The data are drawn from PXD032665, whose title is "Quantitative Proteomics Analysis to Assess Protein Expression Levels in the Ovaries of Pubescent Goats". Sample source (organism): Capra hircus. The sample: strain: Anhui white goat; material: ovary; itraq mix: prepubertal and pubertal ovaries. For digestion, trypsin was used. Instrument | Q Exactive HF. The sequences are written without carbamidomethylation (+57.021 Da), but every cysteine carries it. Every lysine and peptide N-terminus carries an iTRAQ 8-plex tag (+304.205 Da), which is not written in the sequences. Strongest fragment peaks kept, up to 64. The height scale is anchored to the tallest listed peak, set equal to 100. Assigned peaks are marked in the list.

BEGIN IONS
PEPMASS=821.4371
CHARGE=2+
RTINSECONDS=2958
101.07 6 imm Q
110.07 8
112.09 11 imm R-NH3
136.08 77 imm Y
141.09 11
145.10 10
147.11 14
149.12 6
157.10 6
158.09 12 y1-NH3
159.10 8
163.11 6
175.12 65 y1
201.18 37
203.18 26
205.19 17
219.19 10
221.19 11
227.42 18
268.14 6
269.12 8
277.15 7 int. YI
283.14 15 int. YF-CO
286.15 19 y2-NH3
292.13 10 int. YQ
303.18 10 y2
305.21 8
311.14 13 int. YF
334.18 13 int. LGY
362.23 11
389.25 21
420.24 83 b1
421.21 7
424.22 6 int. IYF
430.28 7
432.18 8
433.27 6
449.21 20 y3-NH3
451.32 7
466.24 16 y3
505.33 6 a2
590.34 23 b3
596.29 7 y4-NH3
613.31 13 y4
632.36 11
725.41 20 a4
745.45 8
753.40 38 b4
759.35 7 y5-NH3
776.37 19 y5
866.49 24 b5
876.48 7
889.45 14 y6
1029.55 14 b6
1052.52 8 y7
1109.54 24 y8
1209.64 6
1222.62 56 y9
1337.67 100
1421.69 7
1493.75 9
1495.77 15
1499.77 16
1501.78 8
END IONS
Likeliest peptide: DLGYIYFYQR
Posterior probability: 0.90
Also possible: none close
Mods: only the fixed ones
Elemental formula: C72[13C]7H112N17[15N]O20
Mass error: +5.5 ppm
Explained intensity: 59%
Protein match: Ubiquitin carboxyl-terminal hydrolase (USP5, A0A8C2N9C8)
Residues: 846-855
Species: Capra hircus
Stretches of unproven order: none